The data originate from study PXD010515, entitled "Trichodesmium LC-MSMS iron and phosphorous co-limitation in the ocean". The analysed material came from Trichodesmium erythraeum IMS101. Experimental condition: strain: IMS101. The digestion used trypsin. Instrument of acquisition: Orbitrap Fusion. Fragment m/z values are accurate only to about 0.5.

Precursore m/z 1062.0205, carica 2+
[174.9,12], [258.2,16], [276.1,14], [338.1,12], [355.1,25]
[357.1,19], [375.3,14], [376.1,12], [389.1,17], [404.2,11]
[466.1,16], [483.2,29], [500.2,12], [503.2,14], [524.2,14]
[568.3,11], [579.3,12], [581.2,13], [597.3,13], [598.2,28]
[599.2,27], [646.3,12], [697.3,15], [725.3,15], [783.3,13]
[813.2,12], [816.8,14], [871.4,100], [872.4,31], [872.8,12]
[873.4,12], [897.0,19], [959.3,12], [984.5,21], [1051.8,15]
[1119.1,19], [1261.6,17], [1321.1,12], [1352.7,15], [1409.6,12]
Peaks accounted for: 258.2 -> y2-H2O+; 276.1 -> y2+; 357.1 -> b3+; 389.1 -> y3+; 483.2 -> b5-H2O+; 500.2 -> y4-NH3+; 598.2 -> b6-H2O+; 646.3 -> y5+; 697.3 -> b7-H2O+; 871.4 -> y7+; 872.4 -> y7+ M+1; 959.3 -> b9-NH3+; 984.5 -> y8+; 1261.6 -> y10+
Top candidate: QLDSGDVFNYLPQEQIEK
Conf.: high
Not ruled out: n/a
Modifications: none | Molecular formula: C94H143N23O33 | Theoretical neutral mass: 2122.0219 Da | Mass error: +2.2 ppm | Intensity explained: 48% | Cleavages seen: 7 of 17 | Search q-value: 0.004 | Protein's organism: Trichodesmium erythraeum | Precursor neutral mass: 2122.026 Da | Order not shown by the fragments: Q1-D3, S4-F8, N9-Y10, P12-Q13, E14-Q15, E17-K18